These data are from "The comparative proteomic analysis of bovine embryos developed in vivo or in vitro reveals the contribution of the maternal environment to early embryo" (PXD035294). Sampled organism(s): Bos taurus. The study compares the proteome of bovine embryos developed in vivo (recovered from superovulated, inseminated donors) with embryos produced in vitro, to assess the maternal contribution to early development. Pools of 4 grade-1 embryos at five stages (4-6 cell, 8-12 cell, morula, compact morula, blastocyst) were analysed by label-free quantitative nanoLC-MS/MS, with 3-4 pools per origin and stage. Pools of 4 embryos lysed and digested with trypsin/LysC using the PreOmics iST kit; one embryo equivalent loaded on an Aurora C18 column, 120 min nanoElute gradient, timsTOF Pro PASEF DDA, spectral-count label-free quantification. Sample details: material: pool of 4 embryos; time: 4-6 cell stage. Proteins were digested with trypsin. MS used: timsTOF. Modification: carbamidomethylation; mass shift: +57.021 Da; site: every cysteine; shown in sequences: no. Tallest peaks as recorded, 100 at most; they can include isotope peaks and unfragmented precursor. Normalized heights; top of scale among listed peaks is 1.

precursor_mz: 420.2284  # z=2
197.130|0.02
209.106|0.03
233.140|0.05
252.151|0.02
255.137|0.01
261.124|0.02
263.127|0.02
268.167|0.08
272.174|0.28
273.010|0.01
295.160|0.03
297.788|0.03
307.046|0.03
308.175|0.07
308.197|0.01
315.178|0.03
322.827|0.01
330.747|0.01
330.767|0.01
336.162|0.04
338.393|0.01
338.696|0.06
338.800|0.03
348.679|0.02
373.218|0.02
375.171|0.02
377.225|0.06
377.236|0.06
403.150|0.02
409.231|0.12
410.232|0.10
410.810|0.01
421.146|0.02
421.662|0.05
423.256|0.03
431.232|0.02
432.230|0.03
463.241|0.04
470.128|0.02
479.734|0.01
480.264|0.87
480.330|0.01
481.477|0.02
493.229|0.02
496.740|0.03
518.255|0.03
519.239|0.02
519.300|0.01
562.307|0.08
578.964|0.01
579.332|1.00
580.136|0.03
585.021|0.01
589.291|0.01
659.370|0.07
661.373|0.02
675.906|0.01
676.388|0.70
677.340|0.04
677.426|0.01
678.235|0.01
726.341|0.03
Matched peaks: 272.174 y2 +PR; 409.231 y3 +H; 480.264 y4 +A; 579.332 y5 +V; 676.388 y6 +P; 338.696 y6(2+); 261.124 b2 +YP; 431.232 b4 +VA; 463.241 y4-NH3; 562.307 y5-NH3; 659.370 y6-NH3; 197.130 internal PV; 268.167 internal PVA
Putative peptide: YPVAHPR
Assignment confidence: high
Modifications: none
Molecular formula: C39H58N12O9
Backbone bonds with an ion: 5 of 6
Source protein: Hyaluronan and proteoglycan link protein 3 (HAPLN3, A5PK97)